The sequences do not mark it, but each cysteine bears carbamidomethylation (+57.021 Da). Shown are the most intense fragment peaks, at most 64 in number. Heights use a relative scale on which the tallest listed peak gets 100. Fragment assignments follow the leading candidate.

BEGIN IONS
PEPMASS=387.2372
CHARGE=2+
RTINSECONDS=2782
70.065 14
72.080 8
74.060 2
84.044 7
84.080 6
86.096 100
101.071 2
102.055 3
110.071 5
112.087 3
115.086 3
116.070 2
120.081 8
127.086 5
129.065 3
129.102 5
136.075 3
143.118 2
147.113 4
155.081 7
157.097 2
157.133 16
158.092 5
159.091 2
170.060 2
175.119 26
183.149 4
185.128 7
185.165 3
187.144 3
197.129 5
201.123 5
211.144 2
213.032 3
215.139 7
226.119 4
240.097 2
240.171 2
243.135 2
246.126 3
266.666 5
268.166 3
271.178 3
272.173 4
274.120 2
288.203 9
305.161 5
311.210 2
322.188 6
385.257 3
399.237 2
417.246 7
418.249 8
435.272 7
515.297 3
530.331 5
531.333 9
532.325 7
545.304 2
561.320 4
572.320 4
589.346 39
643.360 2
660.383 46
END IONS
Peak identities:
  175.119 y1
  322.188 y2
  435.272 y3
  532.325 y4
  266.666 y4^2
  589.346 y5
  660.383 y6
  185.128 b2
  158.092 y1-NH3
  305.161 y2-NH3
  418.249 y3-NH3
  515.297 y4-NH3
  572.320 y5-NH3
  643.360 y6-NH3
  157.133 a2
  101.071 int. AG-CO
  127.086 int. GP-CO
  129.065 int. AG
  155.081 int. GP
  183.149 int. PL-CO
  211.144 int. PL
  226.119 int. AGP
  268.166 int. GPL
  70.065 P immonium
  86.096 L/I immonium
  112.087 R-NH3 immonium
  120.081 F immonium
Sequence: IAGPLFR [99%]
Modified residues: none
Precursor mass error: +0.4 ppm
Taxon: Toxoplasma gondii
Measured neutral mass: 772.460 Da
Order not shown by the fragments: none

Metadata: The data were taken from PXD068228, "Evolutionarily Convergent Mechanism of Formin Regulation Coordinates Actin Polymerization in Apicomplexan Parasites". The sample was sourced from Toxoplasma gondii ME49. The study asks how formin 1 (FRM1) in Toxoplasma gondii is positioned at the parasite apex and regulated during the switch from intracellular replication to motility. Proteins bound to beads, likely co-purifying with FRM1, were identified by mass spectrometry; this revealed a complex with a protein methyltransferase. Sample conditions: strain: ME49; extract: in-gel tryptic digest. The proteins underwent trypsin digestion. The mass spectrometer used for acquisition was Orbitrap Eclipse.